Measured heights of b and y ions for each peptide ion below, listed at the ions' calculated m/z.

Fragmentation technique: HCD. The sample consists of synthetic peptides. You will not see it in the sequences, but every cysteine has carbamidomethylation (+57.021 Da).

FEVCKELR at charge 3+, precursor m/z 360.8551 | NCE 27
<pre>
	175.119=189 "y1"
	273.174=53 "y4++"
	277.118=221 "b2"
	288.203=495 "y2"
	353.189=1000 "y5++"
	376.187=21 "b3"
	402.723=716 "y6++"
	417.246=411 "y3"
	467.245=421 "y7++"
	545.341=453 "y4"
	705.371=421 "y5"
</pre>

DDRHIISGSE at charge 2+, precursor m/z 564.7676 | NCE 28
<pre>
	148.060=390 "y1"
	235.092=570 "y2"
	292.114=170 "y3"
	319.156=200 "b5++"
	375.698=280 "b6++"
	379.146=480 "y4"
	387.162=110 "b3"
	419.214=380 "b7++"
	447.725=340 "b8++"
	449.741=90 "y8++"
	491.241=420 "b9++"
	492.230=240 "y5"
	507.254=110 "y9++"
	524.221=430 "b4"
	605.314=30 "y6"
	637.305=740 "b5"
	742.373=20 "y7"
	750.389=1000 "b6"
	837.421=160 "b7"
	894.443=210 "b8"
	898.474=10 "y8"
	981.475=90 "b9"
</pre>

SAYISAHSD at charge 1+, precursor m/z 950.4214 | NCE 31
<pre>
	322.140=400 "b3"
	358.136=1000 "y3"
	429.173=230 "y4"
	435.224=130 "b4"
	516.205=450 "y5"
	593.293=100 "b6"
	629.289=170 "y6"
	730.352=270 "b7"
	792.352=100 "y7"
	817.384=160 "b8"
</pre>

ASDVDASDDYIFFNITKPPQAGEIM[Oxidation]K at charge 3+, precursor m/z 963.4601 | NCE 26
<pre>
	147.113=22 "y1"
	159.076=77 "b2"
	274.103=769 "b3"
	294.148=88 "y2"
	373.172=198 "b4"
	407.232=55 "y3"
	488.199=198 "b5"
	493.752=143 "y9++"
	536.275=11 "y4"
	557.800=33 "y10++"
	559.236=121 "b6"
	593.296=44 "y5"
	608.324=22 "y11++"
	646.268=22 "b7"
	664.333=33 "y6"
	721.887=55 "y13++"
	792.392=22 "y7"
	795.421=99 "y14++"
	868.956=242 "y15++"
	876.322=22 "b9"
	889.445=44 "y8"
	925.498=110 "y16++"
	986.498=780 "y9"
	1007.029=132 "y17++"
	1039.385=33 "b10"
	1064.543=132 "y18++"
	1114.593=77 "y10"
	1122.056=253 "y19++"
	1165.572=736 "y20++"
	1201.091=450 "y21++"
	1215.640=132 "y11"
	1258.604=1000 "y22++"
	1308.139=121 "y23++"
	1328.724=44 "y12"
	1365.652=77 "y24++"
	1442.767=55 "y13"
	1589.836=33 "y14"
	1736.904=44 "y15"
</pre>

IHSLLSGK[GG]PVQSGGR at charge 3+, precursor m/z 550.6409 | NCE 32
<pre>
	251.150=190 "b2"
	289.162=30 "y3"
	338.182=90 "b3"
	350.690=200 "y7++"
	376.194=140 "y4"
	451.266=80 "b4"
	471.759=20 "y8++"
	475.775=30 "b8++"
	504.252=290 "y5"
	543.786=10 "y10++"
	564.350=100 "b5"
	573.835=10 "b10++"
	600.328=20 "y11++"
	603.321=120 "y6"
	651.382=50 "b6"
	700.374=1000 "y7"
	708.404=40 "b7"
	950.542=70 "b8"
	999.533=30 "y9"
	1086.565=50 "y10"
	1199.649=10 "y11"
</pre>